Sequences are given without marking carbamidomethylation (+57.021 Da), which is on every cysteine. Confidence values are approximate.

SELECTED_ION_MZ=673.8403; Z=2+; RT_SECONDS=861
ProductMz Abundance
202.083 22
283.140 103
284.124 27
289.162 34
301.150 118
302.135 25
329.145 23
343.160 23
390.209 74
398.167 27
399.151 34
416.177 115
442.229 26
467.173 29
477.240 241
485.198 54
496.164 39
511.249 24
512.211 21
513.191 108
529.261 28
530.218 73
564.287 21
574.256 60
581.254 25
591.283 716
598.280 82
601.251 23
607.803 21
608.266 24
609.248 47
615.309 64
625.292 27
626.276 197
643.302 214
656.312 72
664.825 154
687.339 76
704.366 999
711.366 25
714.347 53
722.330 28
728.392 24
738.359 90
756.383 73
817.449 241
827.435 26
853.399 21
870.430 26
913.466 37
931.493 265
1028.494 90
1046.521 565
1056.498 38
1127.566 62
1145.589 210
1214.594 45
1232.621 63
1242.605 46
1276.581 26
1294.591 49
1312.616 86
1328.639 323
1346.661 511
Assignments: y2 289.162 | y3 390.209 | y4 477.240 | y5 591.283 | y6 704.366 | y7 817.449 | y8 931.493 | y9 1046.521 | y10 1145.589 | y11 1232.621 | b2 202.083 | b3 301.150 | b4 416.177 | b5 530.218 | b6 643.302 | b7 756.383 | b8 870.430 | y5-NH3 574.256 | y6-NH3 687.339 | y10-H2O(2+) 564.287 | y11-H2O(2+) 607.803 | b3-H2O 283.140 | b3-NH3 284.124 | b4-H2O 398.167 | b4-NH3 399.151 | b5-H2O 512.211 | b5-NH3 513.191 | b6-H2O 625.292 | b6-NH3 626.276 | b8-NH3 853.399 | a6 615.309 | a7 728.392 | precursor-H2O(2+) 664.825 | precursor 1346.661 | internal-SVD 302.135 | internal-VDN 329.145 | internal-DNL 343.160 | internal-VDNL 442.229
ID: NSVDNLLNSTNR (prob. 0.90)
PTMs: none
Calculated mass: 1345.6586 Da
Precursor mass error: +5.5 ppm
Matched intensity: 79%
Protein match: Type II and III secretion system protein (Amuc_1098, B2UR39)
Taxon: Akkermansia muciniphila
Measured neutral mass: 1345.666 Da
Order not shown by the fragments: N11-R12

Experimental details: The sample under study is from Akkermansia muciniphila ATCC BAA-835. Sample conditions: strain: ATCC BAA-835; treatment: monoculture; medium: BHI base medium; material: cell pellet; time: 24 h. Digestion was done with trypsin. Spectra were acquired on timsTOF Pro.